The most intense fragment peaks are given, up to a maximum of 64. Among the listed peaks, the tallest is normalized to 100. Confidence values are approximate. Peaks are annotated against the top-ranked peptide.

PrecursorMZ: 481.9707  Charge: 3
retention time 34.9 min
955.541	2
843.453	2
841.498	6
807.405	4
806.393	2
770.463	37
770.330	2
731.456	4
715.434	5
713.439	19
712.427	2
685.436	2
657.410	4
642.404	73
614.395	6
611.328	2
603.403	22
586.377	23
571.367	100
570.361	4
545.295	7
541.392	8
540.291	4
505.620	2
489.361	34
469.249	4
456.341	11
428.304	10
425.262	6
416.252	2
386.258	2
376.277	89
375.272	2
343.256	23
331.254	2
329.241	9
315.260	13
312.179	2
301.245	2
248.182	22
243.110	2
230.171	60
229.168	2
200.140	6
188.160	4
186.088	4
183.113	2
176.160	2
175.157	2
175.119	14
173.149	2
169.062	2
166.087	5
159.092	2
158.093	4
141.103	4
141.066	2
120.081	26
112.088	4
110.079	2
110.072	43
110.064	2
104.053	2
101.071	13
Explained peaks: y1+ (376.28), y2+ (489.36), y3+ (603.40), y5+ (731.46), b1+ (343.26), b2+ (456.34), b3+ (571.37), b4+ (642.40), b5+ (713.44), b6+ (770.46), b7+ (841.50), b8+ (955.54), y3-NH3+ (586.38), y4-NH3+ (657.41), a1+ (315.26), int(AN-CO) (158.09), int(AN) (186.09), int(GAN) (243.11), whole tag (230.17)
Call: [+229.1629]-ILDAAGANLK[+229.1629]
Conf.: 0.99
Not ruled out: -
Mods: a TMT 6/10/11-plex tag on the N-terminus and a TMT 6/10/11-plex tag on K10; Elemental formula: C59[13C]8H116N14[15N]2O18; Calculated mass: 1442.8863 Da; Backbone bonds with an ion: 9 of 9; Precursor neutral mass: 1442.890 Da; Stretches of unproven order: none

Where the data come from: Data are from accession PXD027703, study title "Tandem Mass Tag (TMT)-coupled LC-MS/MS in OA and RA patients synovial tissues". Sample: Homo sapiens. Experimental condition: run type: fraction series; material: synovial tissue; mixed groups: rheumatoid arthritis pools and osteoarthritis pools; extract: high pH reversed-phase peptide fraction. Enzyme: trypsin. The instrument was Q Exactive, and the fragmentation method was HCD.